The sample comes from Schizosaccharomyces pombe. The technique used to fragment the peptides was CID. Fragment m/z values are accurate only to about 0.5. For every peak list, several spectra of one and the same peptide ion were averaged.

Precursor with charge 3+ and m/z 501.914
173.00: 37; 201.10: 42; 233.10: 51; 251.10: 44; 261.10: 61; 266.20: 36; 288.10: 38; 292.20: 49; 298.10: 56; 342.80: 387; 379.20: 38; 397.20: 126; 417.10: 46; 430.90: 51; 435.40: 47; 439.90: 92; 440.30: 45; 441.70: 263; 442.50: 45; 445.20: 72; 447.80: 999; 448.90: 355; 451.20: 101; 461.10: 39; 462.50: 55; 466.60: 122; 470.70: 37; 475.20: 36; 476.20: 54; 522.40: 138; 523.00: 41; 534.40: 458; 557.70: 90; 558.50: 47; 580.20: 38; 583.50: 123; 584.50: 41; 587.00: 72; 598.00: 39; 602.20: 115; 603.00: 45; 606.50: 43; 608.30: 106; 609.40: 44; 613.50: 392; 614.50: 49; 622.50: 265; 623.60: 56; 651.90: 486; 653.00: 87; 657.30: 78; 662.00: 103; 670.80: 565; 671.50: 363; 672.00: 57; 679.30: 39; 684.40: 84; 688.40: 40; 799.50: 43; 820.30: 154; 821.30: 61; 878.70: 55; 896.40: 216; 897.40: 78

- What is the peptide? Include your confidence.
  YPEAFPDTWIHK
Confidence in the match: confident, 99%
Other possibilities: none close

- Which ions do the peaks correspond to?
  y3+ (397.20), y4+ (583.50), y4++ (292.20), y5+ (684.40), y6+ (799.50), y7+ (896.40), y8++ (522.40), y9++ (557.70), y10++ (622.50), y11++ (670.80), y11+++ (447.80), b2+ (261.10), b5+ (608.30), b7+ (820.30), b11++ (679.30), y3-H2O+ (379.20), y7-H2O++ (439.90), y10-H2O++ (613.50), y11-H2O++ (662.00), a2+ (233.10), y4+ isotope (584.50), b5+ isotope (609.40), b7+ isotope (821.30), y7+ isotope (897.40)

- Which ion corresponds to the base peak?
  The signal at m/z 447.80 corresponds to y11+++, namely the last 11 residues (PEAFPDTWIHK), charge 3+.

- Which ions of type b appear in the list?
  b2, b5, b7 and b11.

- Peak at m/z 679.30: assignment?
  The ion b11++ gives the peak at m/z 679.30; it corresponds to the first 11 residues (YPEAFPDTWIH), charge 2+.